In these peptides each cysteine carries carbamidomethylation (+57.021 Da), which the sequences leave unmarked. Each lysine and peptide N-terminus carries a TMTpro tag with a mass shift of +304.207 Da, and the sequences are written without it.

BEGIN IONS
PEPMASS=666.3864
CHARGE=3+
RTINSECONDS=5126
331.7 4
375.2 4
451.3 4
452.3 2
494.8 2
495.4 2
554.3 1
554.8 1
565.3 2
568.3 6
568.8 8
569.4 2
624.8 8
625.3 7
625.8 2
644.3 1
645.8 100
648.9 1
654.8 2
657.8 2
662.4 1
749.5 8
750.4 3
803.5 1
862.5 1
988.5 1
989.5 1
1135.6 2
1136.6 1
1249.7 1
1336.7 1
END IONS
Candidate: IWAQAGGFISPNK [0.99]
Modified residues: only the fixed ones
Molecular formula: C81[13C]14H147N19[15N]4O23
Precursor mass error: -0.9 ppm
Matched intensity: 26%
Source protein: Alpha-glucosides-binding periplasmic protein AglE (KY5_3136, A0A291Q9P4)
Position in protein: 374-386
Order taken from the database: I1-Q4, A5-G7
Matched peaks: 451.3 [y1] | 565.3 [y2] | 662.4 [y3] | 331.7 [y3^2+] | 749.5 [y4] | 375.2 [y4^2+] | 862.5 [y5] | 803.5 [b4] | 494.8 [b7^2+] | 1135.6 [b8] | 568.3 [b8^2+] | 624.8 [b9^2+] | 452.3 [y1 isotope] | 750.4 [y4 isotope] | 1136.6 [b8 isotope]

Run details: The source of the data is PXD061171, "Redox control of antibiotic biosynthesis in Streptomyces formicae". Organism(s): Streptomyces formicae. Experimental condition: material: whole-cell biomass; medium: SFM agar; time: 5 days growth. For digestion, trypsin was used. Spectra were acquired by CID fragmentation; the instrument was Orbitrap Eclipse. Fragment masses are of low resolution, good to about 0.5 m/z.